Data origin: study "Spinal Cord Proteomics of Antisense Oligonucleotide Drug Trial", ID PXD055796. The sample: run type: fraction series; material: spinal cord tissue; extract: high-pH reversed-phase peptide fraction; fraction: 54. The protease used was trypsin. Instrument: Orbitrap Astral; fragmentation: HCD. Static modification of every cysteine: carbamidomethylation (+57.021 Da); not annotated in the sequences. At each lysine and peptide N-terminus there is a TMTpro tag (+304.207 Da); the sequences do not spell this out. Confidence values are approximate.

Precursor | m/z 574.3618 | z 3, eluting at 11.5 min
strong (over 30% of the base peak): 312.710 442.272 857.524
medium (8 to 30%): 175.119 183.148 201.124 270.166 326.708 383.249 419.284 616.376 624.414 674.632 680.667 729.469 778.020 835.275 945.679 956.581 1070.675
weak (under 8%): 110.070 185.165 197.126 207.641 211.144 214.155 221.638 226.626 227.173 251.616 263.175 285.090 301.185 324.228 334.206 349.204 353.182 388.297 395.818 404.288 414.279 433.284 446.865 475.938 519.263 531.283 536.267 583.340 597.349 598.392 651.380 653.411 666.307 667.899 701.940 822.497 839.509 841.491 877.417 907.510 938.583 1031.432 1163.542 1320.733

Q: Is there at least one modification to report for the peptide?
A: The answer is no.

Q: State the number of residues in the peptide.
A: Number of residues: 12.

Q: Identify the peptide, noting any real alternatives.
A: HPLLVQLQSLIR
Reliability: 99%
Also possible: n/a

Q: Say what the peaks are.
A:
imm(H)	110.07
y1	175.12
internal PL-CO	183.15
internal SL	201.12
internal PL	211.14
b1++	221.64
internal LL	227.17
b2++	270.17
internal PLL	324.23
b3++	326.71
b4++	383.25
a1	414.28
b1	442.27
y5	616.38
a3	624.41
y6	729.47
y7-H2O	839.51
y7	857.52
y8-H2O	938.58
y8	956.58

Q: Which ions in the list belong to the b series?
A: b1, b2, b3 and b4.

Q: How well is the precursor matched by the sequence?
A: theoretical_mz=574.3634; error=-2.8 ppm.